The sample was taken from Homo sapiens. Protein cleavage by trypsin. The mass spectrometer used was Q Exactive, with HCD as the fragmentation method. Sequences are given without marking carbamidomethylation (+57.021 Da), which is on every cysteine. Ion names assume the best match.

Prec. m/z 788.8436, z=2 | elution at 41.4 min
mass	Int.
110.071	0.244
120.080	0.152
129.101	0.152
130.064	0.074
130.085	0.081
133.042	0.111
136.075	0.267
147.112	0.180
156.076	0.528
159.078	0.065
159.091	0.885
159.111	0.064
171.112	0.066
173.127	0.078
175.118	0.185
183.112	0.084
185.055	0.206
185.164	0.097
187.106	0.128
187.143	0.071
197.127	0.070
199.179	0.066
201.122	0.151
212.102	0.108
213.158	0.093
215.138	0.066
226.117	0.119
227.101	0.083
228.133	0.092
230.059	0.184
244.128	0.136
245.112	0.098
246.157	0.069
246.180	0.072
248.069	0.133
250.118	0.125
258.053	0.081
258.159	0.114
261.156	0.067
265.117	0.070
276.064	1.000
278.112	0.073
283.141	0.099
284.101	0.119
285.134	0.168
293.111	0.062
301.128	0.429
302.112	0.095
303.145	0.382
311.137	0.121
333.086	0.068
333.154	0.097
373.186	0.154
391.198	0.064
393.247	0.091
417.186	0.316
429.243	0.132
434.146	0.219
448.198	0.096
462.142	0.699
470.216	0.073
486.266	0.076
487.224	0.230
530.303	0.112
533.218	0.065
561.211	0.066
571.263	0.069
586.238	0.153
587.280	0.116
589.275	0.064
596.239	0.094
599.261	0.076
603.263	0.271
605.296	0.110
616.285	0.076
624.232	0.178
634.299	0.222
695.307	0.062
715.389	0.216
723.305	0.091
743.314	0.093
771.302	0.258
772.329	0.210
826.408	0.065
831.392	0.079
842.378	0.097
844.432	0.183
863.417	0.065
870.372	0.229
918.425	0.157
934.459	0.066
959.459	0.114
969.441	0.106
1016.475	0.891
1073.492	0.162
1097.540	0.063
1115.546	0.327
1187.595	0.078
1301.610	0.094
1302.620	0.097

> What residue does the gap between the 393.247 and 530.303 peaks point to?
The observed gap, 137.056, agrees with the residue mass of histidine (H), 137.059.

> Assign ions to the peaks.
* 147.112 = y(1)
* 246.180 = y(2)
* 393.247 = y(3)
* 530.303 = y(4)
* 715.389 = y(7)
* 844.432 = y(8)
* 959.459 = y(9)
* 1016.475 = y(10)
* 1115.546 = y(11)
* 1301.610 = y(12)
* 276.064 = b(2)
* 462.142 = b(3)
* 561.211 = b(4)
* 129.101 = y(1)-18
* 130.085 = y(1)-17
* 826.408 = y(8)-18
* 1097.540 = y(11)-18
* 258.053 = b(2)-18
* 133.042 = a(1)
* 248.069 = a(2)
* 434.146 = a(3)
* 533.218 = a(4)
* 110.071 = immonium H
* 120.080 = immonium F
* 159.091 = immonium W
* 1302.620 = y(12) isotope

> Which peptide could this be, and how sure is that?
CDWVGDEGAGHFVK
Estimated probability: 0.99

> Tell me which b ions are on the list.
b2, b3 and b4.

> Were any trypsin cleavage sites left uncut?
Count: 0.